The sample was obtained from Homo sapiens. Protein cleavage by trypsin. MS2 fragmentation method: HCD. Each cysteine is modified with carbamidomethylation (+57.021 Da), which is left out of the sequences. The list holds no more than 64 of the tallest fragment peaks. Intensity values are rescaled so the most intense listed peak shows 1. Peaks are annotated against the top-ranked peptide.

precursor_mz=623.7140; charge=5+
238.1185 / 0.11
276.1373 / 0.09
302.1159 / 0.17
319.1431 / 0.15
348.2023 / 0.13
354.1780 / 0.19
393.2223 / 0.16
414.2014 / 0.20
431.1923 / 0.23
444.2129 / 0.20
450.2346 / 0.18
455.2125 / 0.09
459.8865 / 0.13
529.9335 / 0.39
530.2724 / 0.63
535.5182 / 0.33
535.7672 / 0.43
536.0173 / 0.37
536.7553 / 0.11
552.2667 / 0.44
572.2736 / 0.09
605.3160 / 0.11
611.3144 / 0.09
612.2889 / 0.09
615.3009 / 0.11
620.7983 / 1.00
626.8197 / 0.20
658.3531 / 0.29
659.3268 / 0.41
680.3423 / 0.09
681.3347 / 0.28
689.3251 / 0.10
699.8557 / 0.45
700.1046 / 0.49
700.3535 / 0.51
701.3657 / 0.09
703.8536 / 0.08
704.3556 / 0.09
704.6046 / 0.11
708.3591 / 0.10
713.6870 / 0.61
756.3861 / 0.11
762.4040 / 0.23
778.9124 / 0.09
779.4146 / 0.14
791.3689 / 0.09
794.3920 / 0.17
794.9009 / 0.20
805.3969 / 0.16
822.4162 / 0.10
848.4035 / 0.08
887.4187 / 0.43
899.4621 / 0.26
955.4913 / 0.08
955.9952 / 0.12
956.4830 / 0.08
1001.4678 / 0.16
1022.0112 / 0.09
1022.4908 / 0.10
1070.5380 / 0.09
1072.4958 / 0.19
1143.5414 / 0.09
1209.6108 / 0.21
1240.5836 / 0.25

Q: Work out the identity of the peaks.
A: 302.12 b2-NH3; 319.14 b2; 348.20 int(PLH); 354.18 int(PAAN); 393.22 y3; 414.20 y11^3; 431.19 int(PGFE); 444.21 y7^2; 455.21 b4-H2O; 459.89 y12^3; 529.93 y14^3; 530.27 y14^3+i; 536.76 y9^2; 552.27 int(PPELD); 572.27 y10^2; 612.29 y11-NH3^2; 620.80 y11^2; 658.35 int(PGFEVK); 659.33 y5; 681.33 y18^3; 689.33 y12^2; 713.69 y19^3; 756.39 y20^3; 794.39 y14^2; 794.90 y14^2+i; 848.40 b7; 887.42 y7; 1001.47 y8; 1022.01 b18^2; 1072.50 y9; 1143.54 y10; 1240.58 y11

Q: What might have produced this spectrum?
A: (+43.01)-M(+15.99)KPGFEVKPPELDPLHPAANPMEHFAR [99%]